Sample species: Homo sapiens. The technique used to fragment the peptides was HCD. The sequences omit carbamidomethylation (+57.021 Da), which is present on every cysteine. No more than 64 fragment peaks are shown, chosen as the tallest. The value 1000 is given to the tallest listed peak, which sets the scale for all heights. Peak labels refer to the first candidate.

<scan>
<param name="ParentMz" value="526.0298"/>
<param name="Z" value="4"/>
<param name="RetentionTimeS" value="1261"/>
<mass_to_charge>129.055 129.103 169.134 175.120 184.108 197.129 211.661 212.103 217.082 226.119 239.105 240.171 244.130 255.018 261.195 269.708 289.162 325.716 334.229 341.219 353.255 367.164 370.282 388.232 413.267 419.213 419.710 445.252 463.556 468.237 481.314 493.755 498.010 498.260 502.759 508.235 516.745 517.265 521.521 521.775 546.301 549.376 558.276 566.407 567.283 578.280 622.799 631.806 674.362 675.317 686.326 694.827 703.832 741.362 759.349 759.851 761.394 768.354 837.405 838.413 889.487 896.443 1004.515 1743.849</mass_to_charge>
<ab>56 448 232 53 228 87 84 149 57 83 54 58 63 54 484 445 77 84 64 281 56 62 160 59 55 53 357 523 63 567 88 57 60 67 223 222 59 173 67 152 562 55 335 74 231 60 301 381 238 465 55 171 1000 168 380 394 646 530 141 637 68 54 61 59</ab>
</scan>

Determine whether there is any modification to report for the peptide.
Negative.

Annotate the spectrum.
- b2^2, 129.10
- int(PV-CO), 169.13
- y1, 175.12
- int(PV), 197.13
- int(SE), 217.08
- b2-NH3, 240.17
- int(DK), 244.13
- y2, 289.16
- b3-NH3, 353.26
- b3, 370.28
- y3, 388.23
- y4, 445.25
- y9-H2O^2, 493.76
- y9^2, 502.76
- precursor-H2O^4, 521.52
- precursor-NH3^4, 521.78
- y5, 546.30
- b5-NH3, 549.38
- y10-H2O^2, 558.28
- b5, 566.41
- y10^2, 567.28
- y11-H2O^2, 622.80
- y11^2, 631.81
- y6, 674.36
- y12^2, 675.32
- y13-H2O^2, 694.83
- y13^2, 703.83
- y14-H2O^2, 759.35
- y14-H2O^2 13C, 759.85
- y7, 761.39
- y14^2, 768.35
- y8, 889.49
- y9, 1004.52

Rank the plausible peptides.
KKLPVEGSEEDKSQTGVNR
ID confidence: 0.99